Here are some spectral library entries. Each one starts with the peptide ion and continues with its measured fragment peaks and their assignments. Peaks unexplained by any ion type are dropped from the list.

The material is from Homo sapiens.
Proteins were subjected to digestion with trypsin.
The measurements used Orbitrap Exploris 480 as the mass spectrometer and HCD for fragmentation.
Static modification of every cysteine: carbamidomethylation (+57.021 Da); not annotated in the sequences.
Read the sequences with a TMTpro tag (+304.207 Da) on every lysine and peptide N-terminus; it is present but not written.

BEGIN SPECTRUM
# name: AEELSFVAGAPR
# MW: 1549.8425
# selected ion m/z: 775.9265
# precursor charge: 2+
m/z  RelativeIntensity  label
120.0805  100  imm(F)
175.1186  81  y1
255.1446  95  y2-NH3
272.1708  50  y2
305.2138  83  tag ion
348.2558  21  a1
376.2502  57  b1
471.2667  27  y5
505.2926  22  b2
634.3342  35  b3
747.4205  22  b4
804.4321  24  y8
816.4400  32  b5-H2O
834.4478  34  b5
917.5189  25  y9
981.5197  32  b6
982.5174  37  b6+i
1046.5588  19  y10
1175.5991  21  y11
END SPECTRUM
P(correct): 99%

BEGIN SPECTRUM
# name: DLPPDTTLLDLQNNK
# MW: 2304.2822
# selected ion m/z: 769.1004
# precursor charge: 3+
m/z  RelativeIntensity  label
201.1230  8  int. LD-CO
229.1179  6  int. LD
242.1497  5  int. LQ
305.2138  20  tag ion
310.1393  12  int. PPD
342.2018  7  int. LLD
420.2406  23  b1
451.3190  42  y1
505.3293  5  a2
533.3244  100  b2
565.3620  30  y2
630.3771  20  b3
662.3781  12  y3-NH3
679.4044  47  y3
790.4362  18  y4-NH3
807.4632  20  y4
842.4557  30  b5
903.5193  4  y5-NH3
920.5471  8  y5
925.4928  11  b6-H2O
943.5043  9  b6
1018.5491  9  y6-NH3
1026.5409  35  b7-H2O
1035.5741  14  y6
1044.5510  19  b7
1131.6329  4  y7-NH3
1148.6595  5  y7
1157.6371  9  b8
1385.7465  7  b10
END SPECTRUM
P(correct): 99%

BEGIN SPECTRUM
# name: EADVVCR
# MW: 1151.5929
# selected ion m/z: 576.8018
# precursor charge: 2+
m/z  RelativeIntensity  label
112.0866  7  imm(R-NH3)
158.0920  10  y1-NH3
175.1185  51  y1
305.2137  10  tag ion
318.1222  30  y2-NH3
335.1487  9  y2
417.1904  8  y3-NH3
434.2169  7  y3
434.2551  10  b1
505.2921  4  b2
533.2850  100  y4
620.3191  64  b3
631.2847  4  y5-NH3
648.3107  7  y5
691.3937  6  a4
719.3468  24  y6
719.3890  44  b4
818.4556  24  b5
END SPECTRUM
P(correct): 99%

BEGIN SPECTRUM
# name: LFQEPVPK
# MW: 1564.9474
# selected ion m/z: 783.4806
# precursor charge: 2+
m/z  RelativeIntensity  label
120.0806  52  imm(F)
305.2139  67  tag ion
390.3031  20  a1
418.2978  53  b1
451.3192  60  y1
548.3716  100  y2
565.3661  14  b2
647.4393  6  y3
693.4247  23  b3
744.4929  24  y4
794.4716  7  a4
822.4669  31  b4
919.5230  7  b5
1018.5829  14  b6
END SPECTRUM
P(correct): 99%